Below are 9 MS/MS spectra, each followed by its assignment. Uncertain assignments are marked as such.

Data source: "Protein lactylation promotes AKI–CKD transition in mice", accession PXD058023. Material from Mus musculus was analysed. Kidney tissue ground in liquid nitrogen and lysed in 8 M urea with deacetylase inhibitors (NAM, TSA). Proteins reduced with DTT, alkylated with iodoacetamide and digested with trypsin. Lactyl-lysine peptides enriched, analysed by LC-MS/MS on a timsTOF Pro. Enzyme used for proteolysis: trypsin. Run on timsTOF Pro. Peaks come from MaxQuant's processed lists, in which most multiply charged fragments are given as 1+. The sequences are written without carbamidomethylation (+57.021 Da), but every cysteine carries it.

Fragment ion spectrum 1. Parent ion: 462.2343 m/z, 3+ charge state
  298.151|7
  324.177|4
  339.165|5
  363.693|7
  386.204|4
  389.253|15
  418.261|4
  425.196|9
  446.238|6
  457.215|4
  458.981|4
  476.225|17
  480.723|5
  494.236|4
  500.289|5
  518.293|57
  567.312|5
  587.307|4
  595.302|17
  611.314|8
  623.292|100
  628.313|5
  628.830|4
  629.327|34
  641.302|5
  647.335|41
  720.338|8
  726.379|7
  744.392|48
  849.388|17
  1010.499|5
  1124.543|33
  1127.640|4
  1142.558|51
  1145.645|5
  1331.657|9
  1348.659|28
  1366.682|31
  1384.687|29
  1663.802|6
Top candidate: ELNHFPEEK(hib)R
Certainty: very likely
Calculated monoisotopic mass: 1383.6783 Da
Precursor error: +2.0 ppm
Species: Mus musculus
Order not shown by the fragments: N3-H4, K9-R10
Annotation: b5-H2O = 623.292; y3 = 518.293; y8 = 1142.558; y5 = 744.392; y4 = 647.335; y4-H2O = 629.327; y8-H2O = 1124.543; prec = 1384.687; b4-H2O = 476.225; b7-H2O = 849.388; y2 = 389.253; b7-H2O++ = 425.196; b6-H2O = 720.338; y5-H2O = 726.379; y5-H2O++ = 363.693; y6++ = 446.238; y3-H2O = 500.289; y9++ = 628.313; b3-H2O = 339.165; b5 = 641.302; y7-H2O = 1010.499; y4++ = 324.177; b4 = 494.236

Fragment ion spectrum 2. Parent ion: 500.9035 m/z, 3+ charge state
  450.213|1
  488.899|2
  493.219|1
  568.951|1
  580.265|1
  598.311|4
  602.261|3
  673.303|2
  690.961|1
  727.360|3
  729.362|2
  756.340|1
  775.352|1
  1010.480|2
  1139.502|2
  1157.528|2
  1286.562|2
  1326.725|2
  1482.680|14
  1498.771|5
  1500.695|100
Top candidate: K(hib)EEEATEWQHK
Certainty: toss-up
Annotation: prec = 1500.695; y4 = 598.311; b4 = 602.261; y5 = 727.360; y9 = 1157.528; y10 = 1286.562; y8-H2O = 1010.480; y9-H2O = 1139.502; b5 = 673.303; y7++ = 450.213; b6-H2O = 756.340

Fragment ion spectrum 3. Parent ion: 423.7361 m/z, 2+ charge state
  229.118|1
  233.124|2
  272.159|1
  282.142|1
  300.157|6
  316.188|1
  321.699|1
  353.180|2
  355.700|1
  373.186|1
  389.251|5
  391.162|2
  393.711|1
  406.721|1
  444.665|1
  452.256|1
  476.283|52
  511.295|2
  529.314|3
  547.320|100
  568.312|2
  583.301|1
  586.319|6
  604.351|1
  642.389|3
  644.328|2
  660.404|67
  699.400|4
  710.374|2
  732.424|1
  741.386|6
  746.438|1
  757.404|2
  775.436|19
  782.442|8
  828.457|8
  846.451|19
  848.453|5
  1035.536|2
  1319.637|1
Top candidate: ADLASK(hib)R
Certainty: very likely
Calculated monoisotopic mass: 845.4607 Da
Precursor error: -3.6 ppm
Species: Mus musculus
Order not shown by the fragments: K6-R7
Annotation: y4 = 547.320; y5 = 660.404; y3 = 476.283; y6 = 775.436; b3 = 300.157; y2 = 389.251; y4-H2O = 529.314; y5-H2O = 642.389; b4-H2O = 353.180; a3 = 272.159; internal DL = 229.118; y5-H2O++ = 321.699; b3-H2O = 282.142

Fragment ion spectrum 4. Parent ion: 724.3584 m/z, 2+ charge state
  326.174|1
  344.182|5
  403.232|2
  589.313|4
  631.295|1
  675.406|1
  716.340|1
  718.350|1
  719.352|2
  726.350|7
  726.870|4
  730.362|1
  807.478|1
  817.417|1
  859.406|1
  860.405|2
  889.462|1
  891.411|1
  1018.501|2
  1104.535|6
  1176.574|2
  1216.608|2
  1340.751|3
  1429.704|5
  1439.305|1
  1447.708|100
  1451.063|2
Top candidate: K(hib)ESEAVEWQQK
Certainty: toss-up
Annotation: prec = 1447.708; y9 = 1104.535; b2 = 344.182; y4 = 589.313; y3 = 403.232; y5 = 718.350; b6 = 730.362; b7 = 859.406; b5 = 631.295; y6 = 817.417; b2-H2O = 326.174

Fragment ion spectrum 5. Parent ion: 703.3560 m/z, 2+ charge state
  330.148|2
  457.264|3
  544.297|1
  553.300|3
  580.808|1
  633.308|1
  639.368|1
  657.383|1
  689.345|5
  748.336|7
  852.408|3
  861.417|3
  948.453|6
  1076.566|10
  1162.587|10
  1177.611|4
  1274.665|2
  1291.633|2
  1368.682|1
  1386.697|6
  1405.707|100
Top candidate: MPTPPSYK(hib)VGDK
Certainty: long shot
Next best: MPTPPSYKVGDK(hib) (long shot)
Same sequence; the site is what is uncertain.
Annotation (top candidate): prec = 1405.707; y9 = 1076.566; y10 = 1177.611; y11 = 1274.665; b3 = 330.148

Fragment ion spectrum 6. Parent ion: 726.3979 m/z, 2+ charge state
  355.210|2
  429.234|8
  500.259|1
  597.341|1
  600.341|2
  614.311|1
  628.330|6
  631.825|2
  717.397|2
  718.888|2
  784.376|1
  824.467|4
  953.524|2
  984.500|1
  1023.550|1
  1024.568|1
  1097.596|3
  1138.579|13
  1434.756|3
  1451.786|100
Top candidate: K(lac)LDAQVQELHAK
Certainty: very likely
Calculated monoisotopic mass: 1450.7780 Da
Precursor error: +2.2 ppm
Species: Mus musculus
Order not shown by the fragments: K1-L2, A4-Q5, V6-Q7, H10-K12
Annotation: prec = 1451.786; y10 = 1138.579; b3 = 429.234; b5 = 628.330; y7 = 824.467; b9 = 1097.596; y3 = 355.210; prec-H2O++ = 717.397; y9 = 1023.550; y5 = 597.341; b8 = 984.500

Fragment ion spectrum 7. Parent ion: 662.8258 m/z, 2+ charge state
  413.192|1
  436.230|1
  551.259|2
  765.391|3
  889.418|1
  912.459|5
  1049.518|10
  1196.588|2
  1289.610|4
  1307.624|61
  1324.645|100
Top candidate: QFHFK(hib)DFNR
Certainty: toss-up
Annotation: prec = 1324.645; y7 = 1049.518; y6 = 912.459; y5 = 765.391; y8 = 1196.588; y4 = 551.259; b3 = 413.192; y3 = 436.230; b6 = 889.418

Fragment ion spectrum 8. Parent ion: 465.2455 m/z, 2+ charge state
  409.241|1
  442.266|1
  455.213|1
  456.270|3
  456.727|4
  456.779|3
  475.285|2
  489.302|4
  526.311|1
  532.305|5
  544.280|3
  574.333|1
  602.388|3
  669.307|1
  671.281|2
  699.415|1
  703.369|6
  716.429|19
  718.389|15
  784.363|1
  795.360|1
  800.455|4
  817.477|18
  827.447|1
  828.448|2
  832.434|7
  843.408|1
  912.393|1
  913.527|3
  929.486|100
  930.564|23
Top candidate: PNWGGGK(hib)K
Certainty: long shot
Next best: PNWGGGKK(hib) (long shot)
Same sequence; the site is what is uncertain.
Annotation (top candidate): prec = 929.486; y6 = 718.389; y7 = 832.434; y5 = 532.305; prec-NH3++ = 456.727; y4 = 475.285; b4 = 455.213

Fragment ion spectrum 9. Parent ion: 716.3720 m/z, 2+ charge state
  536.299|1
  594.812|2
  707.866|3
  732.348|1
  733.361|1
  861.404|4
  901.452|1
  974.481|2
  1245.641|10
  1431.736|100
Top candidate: SVGK(hib)IEHSFWR
Certainty: very likely
Calculated monoisotopic mass: 1430.7306 Da
Precursor error: -0.8 ppm
Species: Mus musculus
Order not shown by the fragments: S1-V2, H7-R11
Annotation: prec = 1431.736; y9 = 1245.641; y6 = 861.404; prec-NH3++ = 707.866; y7 = 974.481; y8++ = 594.812; y5 = 732.348